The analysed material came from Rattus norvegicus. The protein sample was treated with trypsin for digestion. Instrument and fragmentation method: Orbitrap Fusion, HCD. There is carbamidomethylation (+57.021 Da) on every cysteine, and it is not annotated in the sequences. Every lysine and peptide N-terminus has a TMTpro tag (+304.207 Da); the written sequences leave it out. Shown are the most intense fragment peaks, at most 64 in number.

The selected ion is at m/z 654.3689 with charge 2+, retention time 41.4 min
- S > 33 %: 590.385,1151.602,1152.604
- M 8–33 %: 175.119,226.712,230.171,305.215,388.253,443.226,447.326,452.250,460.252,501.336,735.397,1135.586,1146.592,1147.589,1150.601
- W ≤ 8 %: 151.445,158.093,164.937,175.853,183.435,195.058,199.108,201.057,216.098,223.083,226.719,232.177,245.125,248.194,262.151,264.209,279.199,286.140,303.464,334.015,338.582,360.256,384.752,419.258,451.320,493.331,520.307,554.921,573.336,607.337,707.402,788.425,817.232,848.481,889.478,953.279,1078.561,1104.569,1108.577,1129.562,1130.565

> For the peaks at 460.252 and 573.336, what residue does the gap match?
They sit 113.084 apart, and that matches leucine or isoleucine (L/I) (residue mass 113.084).

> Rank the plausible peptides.
NTSQLPTSR
Probability correct: 0.99

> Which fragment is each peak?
{"175.119": "y1", "262.151": "y2", "460.252": "y4", "573.336": "y5", "788.425": "y7", "889.478": "y8", "419.258": "b1", "520.307": "b2", "607.337": "b3", "735.397": "b4", "848.481": "b5", "158.093": "y1-NH3", "245.125": "y2-NH3", "443.226": "y4-NH3", "707.402": "a4", "286.140": "internal PTS", "305.215": "tag ion"}